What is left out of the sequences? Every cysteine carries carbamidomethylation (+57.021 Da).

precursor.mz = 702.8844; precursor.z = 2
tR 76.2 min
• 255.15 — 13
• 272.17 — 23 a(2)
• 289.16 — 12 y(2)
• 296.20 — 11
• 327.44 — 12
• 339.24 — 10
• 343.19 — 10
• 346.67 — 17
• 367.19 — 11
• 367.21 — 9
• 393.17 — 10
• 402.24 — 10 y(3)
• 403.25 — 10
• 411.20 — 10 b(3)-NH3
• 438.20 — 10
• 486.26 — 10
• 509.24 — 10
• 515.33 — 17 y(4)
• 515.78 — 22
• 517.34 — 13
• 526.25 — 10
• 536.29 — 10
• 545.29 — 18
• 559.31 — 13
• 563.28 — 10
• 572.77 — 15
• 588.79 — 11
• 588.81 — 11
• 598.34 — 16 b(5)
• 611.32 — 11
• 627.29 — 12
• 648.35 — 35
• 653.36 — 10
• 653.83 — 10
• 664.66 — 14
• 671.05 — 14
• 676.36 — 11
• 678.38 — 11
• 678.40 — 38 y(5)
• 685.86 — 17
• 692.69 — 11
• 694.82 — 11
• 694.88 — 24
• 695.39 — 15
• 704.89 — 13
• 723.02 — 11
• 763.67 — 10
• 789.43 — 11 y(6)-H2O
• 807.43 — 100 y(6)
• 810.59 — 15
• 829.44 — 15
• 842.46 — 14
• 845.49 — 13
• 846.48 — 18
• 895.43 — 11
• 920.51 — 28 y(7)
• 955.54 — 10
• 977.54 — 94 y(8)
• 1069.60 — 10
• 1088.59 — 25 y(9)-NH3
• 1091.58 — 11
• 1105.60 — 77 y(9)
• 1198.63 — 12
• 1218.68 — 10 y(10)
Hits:
1. WIQGIEYLINR: 0.99
Calculated mass: 1403.7561 Da
Error: -1.3 ppm
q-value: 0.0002
Termini: one end was not made by the enzyme
Order not shown by the fragments: N10-R11

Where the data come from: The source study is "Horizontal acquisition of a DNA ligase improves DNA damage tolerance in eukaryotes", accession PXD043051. The biological source of the sample is Adineta vaga. Sample conditions: material: whole animal soluble protein extract. The peptides come from proteins digested with trypsin. Spectra were acquired on timsTOF Pro.